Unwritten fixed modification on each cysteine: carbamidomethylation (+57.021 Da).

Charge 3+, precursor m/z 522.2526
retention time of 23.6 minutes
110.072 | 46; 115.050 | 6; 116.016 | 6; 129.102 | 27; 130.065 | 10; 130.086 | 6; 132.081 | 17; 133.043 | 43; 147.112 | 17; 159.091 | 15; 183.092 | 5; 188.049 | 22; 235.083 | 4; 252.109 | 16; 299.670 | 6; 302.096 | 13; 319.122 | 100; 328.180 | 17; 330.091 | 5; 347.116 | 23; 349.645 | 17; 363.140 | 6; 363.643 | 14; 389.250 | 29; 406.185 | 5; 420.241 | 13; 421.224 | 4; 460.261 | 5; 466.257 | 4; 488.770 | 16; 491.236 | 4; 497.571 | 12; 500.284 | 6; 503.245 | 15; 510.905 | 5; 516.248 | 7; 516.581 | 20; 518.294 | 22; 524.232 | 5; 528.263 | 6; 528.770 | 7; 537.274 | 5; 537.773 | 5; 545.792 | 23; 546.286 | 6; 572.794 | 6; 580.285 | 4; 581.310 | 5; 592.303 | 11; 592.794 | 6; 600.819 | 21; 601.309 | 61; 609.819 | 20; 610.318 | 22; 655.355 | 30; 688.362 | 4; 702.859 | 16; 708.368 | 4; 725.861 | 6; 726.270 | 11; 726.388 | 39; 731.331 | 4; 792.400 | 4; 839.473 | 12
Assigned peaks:
147.112  y1 +K
389.250  y2 +K[GG]
518.294  y3 +E
655.355  y4 +H
328.180  y4^2+
726.388  y5 +A
839.473  y6 +L
420.241  y6^2+
488.770  y7^2+ +H
545.792  y8^2+ +N
609.819  y9^2+ +Q
702.859  y10^2+ +W
347.116  b2 +CW
726.270  b5 +QNH
363.643  b5^2+
524.232  b8^2+ +LAH
129.102  y1-H2O
130.086  y1-NH3
500.284  y3-H2O
537.274  y8-NH3^2+
600.819  y9-H2O^2+
601.309  y9-NH3^2+
133.043  a1
319.122  a2
516.248  parent-H2O^3+
516.581  parent-NH3^3+
252.109  internal NH
580.285  internal AHEK[GG]
110.072  imm H
159.091  imm W
537.773  y8-NH3^2+ 13C
610.318  y9^2+ 13C
Peptide call: CWQNHLAHEK[GG]K - 98%
Explained intensity: 75%; Cleavages seen: 10 of 10; Species: Mus musculus; Precursor neutral mass: 1563.736 Da; Residues the ladder does not order: none

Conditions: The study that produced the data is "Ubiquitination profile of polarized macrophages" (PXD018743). Sample origin: Mus musculus. Sample details: material: macrophages; treatment: interleukin-4; extract: K-ε-GG ubiquitin remnant peptide enrichment. The enzyme used for digestion was trypsin. Spectra from Q Exactive, fragmentation method HCD.